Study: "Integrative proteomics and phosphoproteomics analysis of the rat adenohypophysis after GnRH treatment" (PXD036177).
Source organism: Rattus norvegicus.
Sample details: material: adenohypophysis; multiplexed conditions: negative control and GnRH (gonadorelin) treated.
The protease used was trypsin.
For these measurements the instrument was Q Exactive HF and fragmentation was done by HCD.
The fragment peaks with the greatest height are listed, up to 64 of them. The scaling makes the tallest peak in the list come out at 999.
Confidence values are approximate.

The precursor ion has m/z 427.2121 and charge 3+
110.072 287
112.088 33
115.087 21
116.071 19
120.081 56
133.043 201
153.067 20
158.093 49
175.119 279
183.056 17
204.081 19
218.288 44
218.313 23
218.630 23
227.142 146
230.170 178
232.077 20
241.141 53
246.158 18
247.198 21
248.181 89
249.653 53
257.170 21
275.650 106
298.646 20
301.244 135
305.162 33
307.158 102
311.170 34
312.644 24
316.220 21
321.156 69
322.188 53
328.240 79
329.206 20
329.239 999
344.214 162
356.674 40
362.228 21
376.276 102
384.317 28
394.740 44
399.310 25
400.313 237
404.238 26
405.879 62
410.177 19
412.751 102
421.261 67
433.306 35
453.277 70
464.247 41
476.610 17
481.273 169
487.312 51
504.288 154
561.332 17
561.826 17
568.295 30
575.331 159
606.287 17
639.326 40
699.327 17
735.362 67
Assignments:
| m/z | ion |
|---|---|
| 110.072 | Imm-H |
| 175.119 | y1 |
| 133.043 | Imm-C(cam) |
| 230.170 | whole tag |
| 481.273 | b2 |
| 344.214 | b1 |
| 575.331 | y5-CH4SO |
| 453.277 | a2 |
| 321.156 | b3^2+ |
| 735.362 | y6-CH4SO |
| 421.261 | y3 |
| 405.879 | precursor-CH4SO^3+ |
| 120.081 | Imm-F |
| 322.188 | y2 |
| 241.141 | b2^2+ |
| 158.093 | y1-NH3 |
| 464.247 | b2-NH3 |
| 639.326 | y5 |
| 356.674 | b4^2+ |
| 305.162 | y2-NH3 |
| 112.088 | Imm-R-NH3 |
| 568.295 | y4 |
| 312.644 | b3-NH3^2+ |
| 316.220 | a1 |
Proposed sequence: [TMT6plex]-NHC[Carbamidomethyl]AM[Oxidation]VFR
Confidence: 99%
Not ruled out: none in contention
Modified residues: a TMT 6/10/11-plex tag on the N-terminus, carbamidomethylation on C3 and oxidation on M5
Theoretical neutral mass: 1278.6164 Da
Intensity explained: 43%
Precursor neutral mass: 1278.614 Da
Order not fixed by the main ion series: none